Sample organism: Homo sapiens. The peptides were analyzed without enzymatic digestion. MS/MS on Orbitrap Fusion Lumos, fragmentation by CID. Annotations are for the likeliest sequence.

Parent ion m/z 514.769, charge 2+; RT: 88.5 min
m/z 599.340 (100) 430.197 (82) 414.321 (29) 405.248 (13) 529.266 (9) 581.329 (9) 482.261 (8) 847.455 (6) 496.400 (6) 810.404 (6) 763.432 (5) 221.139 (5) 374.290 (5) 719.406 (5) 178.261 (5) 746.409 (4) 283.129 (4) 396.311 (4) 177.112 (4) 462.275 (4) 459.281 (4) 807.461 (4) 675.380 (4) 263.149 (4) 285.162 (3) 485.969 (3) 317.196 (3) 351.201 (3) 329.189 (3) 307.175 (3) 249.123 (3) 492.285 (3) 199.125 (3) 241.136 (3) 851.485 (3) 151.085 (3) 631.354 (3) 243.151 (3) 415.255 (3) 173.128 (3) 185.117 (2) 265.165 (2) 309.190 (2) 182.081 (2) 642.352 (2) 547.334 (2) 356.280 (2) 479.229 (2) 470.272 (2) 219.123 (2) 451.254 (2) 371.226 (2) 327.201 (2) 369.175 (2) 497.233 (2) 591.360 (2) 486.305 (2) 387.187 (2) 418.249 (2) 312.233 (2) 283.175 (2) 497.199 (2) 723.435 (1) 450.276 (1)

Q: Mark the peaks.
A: 182.081 is y1 +Y, 283.129 is y2 +T, 430.197 is y3 +F, 529.266 is y4 +V, 642.352 is y5 +L, 387.187 is b4, 599.340 is b6 +LV, 746.409 is b7 +F, 847.455 is b8 +T, 810.404 is y7-H2O, 369.175 is b4-H2O, 482.261 is b5-H2O, 581.329 is b6-H2O, 173.128 is a2, 249.123 is FT internal

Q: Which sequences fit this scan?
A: SIADLVFTY (99%)

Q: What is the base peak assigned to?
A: The annotation at m/z 599.340 is b6, which stands for the first 6 residues (SIADLV), charge 1+.

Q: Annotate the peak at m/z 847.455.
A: m/z 847.455 = b8; the first 8 residues (SIADLVFT), charge 1+.

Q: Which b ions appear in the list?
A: b4, b6, b7 and b8.